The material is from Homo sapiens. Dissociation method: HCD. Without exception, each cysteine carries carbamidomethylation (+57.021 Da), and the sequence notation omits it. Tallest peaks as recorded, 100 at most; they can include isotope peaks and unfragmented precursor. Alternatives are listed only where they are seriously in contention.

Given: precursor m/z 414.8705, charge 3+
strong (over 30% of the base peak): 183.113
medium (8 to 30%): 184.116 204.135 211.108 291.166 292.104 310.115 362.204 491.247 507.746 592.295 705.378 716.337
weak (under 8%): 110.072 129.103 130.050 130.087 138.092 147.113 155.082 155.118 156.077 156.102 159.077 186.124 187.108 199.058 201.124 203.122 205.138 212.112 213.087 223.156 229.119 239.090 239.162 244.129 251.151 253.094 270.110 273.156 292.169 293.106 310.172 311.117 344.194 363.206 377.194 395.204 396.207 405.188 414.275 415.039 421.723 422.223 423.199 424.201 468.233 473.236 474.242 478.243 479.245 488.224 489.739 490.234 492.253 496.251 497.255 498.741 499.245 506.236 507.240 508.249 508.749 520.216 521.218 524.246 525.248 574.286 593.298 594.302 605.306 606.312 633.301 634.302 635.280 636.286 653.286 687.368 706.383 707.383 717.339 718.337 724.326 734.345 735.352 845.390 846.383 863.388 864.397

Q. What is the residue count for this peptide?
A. Peptide length = 12 residues.

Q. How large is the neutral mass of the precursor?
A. M = (m/z − 1.00728) × 3 = 1241.590 Da.

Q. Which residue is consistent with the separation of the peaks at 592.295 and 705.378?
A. Peak-to-peak difference 113.083; matches leucine or isoleucine (L/I), residue mass 113.084.

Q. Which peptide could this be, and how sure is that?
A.
  EVGDHLTEASGK [high]

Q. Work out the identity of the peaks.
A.
m/z 362.204: y4
m/z 592.295: y6
m/z 211.108: b2-18
m/z 491.247: y5
m/z 291.166: y3
m/z 310.115: internal GDH
m/z 705.378: y7
m/z 507.746: y10(2+)
m/z 204.135: y2
m/z 201.124: a2
m/z 129.103: y1-18
m/z 473.236: y5-18
m/z 520.216: b5-18
m/z 423.199: internal GDHL
m/z 508.249: y10(2+) 13C
m/z 593.298: y6 13C
m/z 633.301: b6-18
m/z 147.113: y1
m/z 110.072: H immonium
m/z 706.383: y7 13C
m/z 363.206: y4 13C
m/z 344.194: y4-18
m/z 498.741: y10-18(2+)
m/z 492.253: y5 13C
m/z 251.151: internal HL
m/z 130.087: y1-17
m/z 186.124: y2-18
m/z 734.345: b7-18
m/z 521.218: b5-18 13C
m/z 499.245: y10-18(2+) 13C
m/z 634.302: b6-18 13C
m/z 421.723: y8(2+)
m/z 311.117: internal GDH 13C
m/z 863.388: b8-18
m/z 292.169: y3 13C
m/z 574.286: y6-18
m/z 474.242: y5-18 13C
m/z 212.112: b2-18 13C
m/z 735.352: b7-18 13C
m/z 508.749: y10(2+) 13C2
m/z 424.201: internal GDHL 13C
m/z 687.368: y7-18
m/z 864.397: b8-18 13C
m/z 253.094: internal DH
m/z 273.156: y3-18
m/z 594.302: y6 13C2
m/z 422.223: y8(2+) 13C
m/z 707.383: y7 13C2
m/z 229.119: b2
m/z 205.138: y2 13C
m/z 223.156: internal HL-28
m/z 159.077: internal AS
m/z 187.108: y2-17

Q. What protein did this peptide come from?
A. Chromodomain-helicase-DNA-binding protein 1-like (CHD1L, Q86WJ1), residues 337 to 348.